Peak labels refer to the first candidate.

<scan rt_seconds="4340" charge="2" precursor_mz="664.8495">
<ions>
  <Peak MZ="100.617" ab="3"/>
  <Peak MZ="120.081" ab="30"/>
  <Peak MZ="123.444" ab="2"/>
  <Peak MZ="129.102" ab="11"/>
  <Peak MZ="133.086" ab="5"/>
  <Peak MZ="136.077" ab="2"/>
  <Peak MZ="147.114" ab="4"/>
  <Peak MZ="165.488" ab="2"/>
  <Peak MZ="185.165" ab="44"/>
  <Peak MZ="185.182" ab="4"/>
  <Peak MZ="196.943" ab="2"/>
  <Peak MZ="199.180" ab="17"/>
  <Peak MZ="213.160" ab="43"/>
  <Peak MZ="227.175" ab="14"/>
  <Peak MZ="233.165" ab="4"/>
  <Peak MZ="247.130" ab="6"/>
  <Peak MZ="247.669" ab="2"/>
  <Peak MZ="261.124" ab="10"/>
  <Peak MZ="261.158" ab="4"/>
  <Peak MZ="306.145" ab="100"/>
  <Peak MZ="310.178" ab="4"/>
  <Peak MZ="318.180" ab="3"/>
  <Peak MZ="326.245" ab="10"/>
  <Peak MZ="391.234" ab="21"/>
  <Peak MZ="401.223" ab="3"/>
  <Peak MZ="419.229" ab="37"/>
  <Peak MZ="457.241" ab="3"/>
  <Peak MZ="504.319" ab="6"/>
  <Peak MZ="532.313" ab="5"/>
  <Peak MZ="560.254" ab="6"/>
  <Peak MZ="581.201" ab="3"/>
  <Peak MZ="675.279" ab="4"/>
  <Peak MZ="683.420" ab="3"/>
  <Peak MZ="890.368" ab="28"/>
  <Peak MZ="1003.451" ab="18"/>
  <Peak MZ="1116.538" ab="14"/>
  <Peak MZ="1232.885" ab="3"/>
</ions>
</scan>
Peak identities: 120.08: Imm-F; 129.10: y1-H2O; 136.08: Imm-Y; 147.11: y1; 185.17: a2; 199.18: int IL-CO; 213.16: b2; 227.18: int IL; 310.18: y2; 326.25: b3; 457.24: y3; 560.25: y4; 675.28: y5; 890.37: y7; 1003.45: y8; 1116.54: y9
Proposed peptide: LVILSQDCFYK (confidence 99%)
PTMs: none
Chemical formula: C62H97N13O17S
Calculated mass: 1327.6846 Da
Intensity explained: 53%
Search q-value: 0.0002
Source protein: Uridine-cytidine kinase 1 (Uck1, P52623)
Measured neutral mass: 1327.684 Da

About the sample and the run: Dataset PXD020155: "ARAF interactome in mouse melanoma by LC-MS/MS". Taxon: Mus musculus. Experimental condition: strain: NRAS-mutated mouse melanoma cells; material: cultured melanoma cells; medium: HAM F-12 with 10% fetal bovine serum; extract: anti-ARAF immunoprecipitation, on-bead tryptic digest. The sample was digested using trypsin. Precursors were fragmented using HCD; instrument: Q Exactive HF-X.